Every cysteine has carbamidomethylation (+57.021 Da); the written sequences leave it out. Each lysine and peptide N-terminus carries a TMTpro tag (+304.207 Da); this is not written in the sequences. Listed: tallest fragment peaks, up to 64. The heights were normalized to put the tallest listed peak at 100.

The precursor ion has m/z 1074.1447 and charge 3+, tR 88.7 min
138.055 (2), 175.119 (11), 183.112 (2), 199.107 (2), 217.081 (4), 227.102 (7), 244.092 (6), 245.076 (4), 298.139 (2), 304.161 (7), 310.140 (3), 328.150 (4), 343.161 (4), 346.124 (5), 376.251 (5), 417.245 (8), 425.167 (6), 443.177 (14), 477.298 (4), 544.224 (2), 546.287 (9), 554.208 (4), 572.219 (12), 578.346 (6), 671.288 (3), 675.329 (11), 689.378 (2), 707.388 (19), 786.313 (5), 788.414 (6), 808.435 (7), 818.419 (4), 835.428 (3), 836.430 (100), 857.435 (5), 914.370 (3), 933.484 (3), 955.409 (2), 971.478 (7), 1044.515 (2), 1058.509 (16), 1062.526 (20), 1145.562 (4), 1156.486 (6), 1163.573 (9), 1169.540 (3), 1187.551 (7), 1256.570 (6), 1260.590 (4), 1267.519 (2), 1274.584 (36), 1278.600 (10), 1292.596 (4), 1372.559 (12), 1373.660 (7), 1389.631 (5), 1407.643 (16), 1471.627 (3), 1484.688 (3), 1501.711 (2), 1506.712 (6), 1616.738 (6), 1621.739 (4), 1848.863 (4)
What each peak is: 175.119: y1, 199.107: internal-EP-28, 217.081: internal-TD, 227.102: internal-EP, 244.092: internal-DQ, 245.076: internal-DE, 304.161: y2, 310.140: internal-PET-18, 328.150: internal-PET, 343.161: internal-VDQ, 346.124: internal-ETD, 376.251: b1, 417.245: y3, 443.177: internal-PETD, 477.298: b2, 546.287: y4, 572.219: internal-PETDE, 578.346: b3, 671.288: internal-PETDEV, 675.329: y5, 689.378: b4-18, 707.388: b4, 788.414: y6, 808.435: a5, 818.419: b5-18, 836.430: b5, 857.435: y7-98, 933.484: b6, 955.409: y7, 971.478: y8-98, 1044.515: b7-18, 1058.509: y9-98, 1062.526: b7, 1145.562: b8-18, 1156.486: y9, 1163.573: b8, 1187.551: y10-98, 1260.590: b9-18, 1267.519: y10-18, 1274.584: y11-98, 1278.600: b9, 1372.559: y11, 1373.660: y12-98, 1389.631: b10-18, 1407.643: b10, 1471.627: y12, 1501.711: y13-98, 1506.712: b11, 1616.738: y14-98, 1621.739: b12, 1848.863: b14
Peptide: ATTEEPETDEVDQVSESNS(+79.97)IEELER (confidence 0.99)
PTMs: phosphorylation on S19
Molecular formula: C122[13C]7H208N31[15N]2O60P
Monoisotopic mass: 3219.4152 Da
Precursor error: -0.9 ppm
Bonds covered: 22 of 24
Source protein: STE20-like serine/threonine-protein kinase (Slk, O08815)
Position in protein: 631-655
Measured neutral mass: 3219.412 Da
Order not fixed by the main ion series: S15-E16, S17-N18

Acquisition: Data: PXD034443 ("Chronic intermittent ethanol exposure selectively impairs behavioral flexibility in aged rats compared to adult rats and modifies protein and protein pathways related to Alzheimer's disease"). The sample was sourced from Rattus norvegicus. Recorded for this sample: material: hippocampus; time: young adult (8 weeks old at start); extract: phosphopeptide enrichment; tmt mix: ethanol gavage and water gavage rats; fraction: 3. Digestion was done with trypsin. The instrument was Q Exactive HF.